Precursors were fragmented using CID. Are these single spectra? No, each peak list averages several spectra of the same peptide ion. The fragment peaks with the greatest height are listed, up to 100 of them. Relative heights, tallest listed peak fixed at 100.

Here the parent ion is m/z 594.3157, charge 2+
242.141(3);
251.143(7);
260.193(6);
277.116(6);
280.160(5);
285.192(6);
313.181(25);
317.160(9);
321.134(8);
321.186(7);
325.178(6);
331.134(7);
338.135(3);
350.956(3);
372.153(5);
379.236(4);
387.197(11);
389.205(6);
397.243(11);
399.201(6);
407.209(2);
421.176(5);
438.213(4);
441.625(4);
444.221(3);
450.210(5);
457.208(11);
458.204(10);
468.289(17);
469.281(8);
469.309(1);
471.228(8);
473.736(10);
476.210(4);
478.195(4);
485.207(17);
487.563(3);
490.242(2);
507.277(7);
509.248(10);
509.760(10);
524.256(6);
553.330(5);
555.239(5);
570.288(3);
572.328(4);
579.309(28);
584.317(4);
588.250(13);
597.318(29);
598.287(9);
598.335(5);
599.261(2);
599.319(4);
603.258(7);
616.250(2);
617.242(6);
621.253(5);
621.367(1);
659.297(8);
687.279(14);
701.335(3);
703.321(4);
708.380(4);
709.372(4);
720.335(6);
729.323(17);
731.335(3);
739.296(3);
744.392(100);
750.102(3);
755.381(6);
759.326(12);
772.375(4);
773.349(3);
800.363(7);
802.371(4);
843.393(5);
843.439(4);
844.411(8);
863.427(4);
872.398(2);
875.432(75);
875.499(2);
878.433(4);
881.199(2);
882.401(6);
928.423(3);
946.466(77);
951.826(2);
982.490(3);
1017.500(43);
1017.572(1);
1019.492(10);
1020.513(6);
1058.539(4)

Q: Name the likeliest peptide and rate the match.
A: GLAAMFEAHLK, probability 0.99

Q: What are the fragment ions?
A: [(744.392, "y6"), (946.466, "y8"), (875.432, "y7"), (1017.500, "y9"), (597.318, "y5"), (579.309, "y5-H2O"), (313.181, "b4"), (468.289, "y4"), (485.207, "FEAH internal"), (387.197, "LAAM internal"), (397.243, "y3"), (473.736, "y8^2"), (509.248, "y9^2"), (251.143, "HL internal"), (277.116, "FE internal"), (260.193, "y2"), (285.192, "a4"), (720.335, "b7"), (438.213, "y7^2"), (379.236, "y3-H2O"), (928.423, "b9"), (338.135, "EAH internal"), (773.349, "b8-H2O"), (242.141, "b3"), (444.221, "b5")]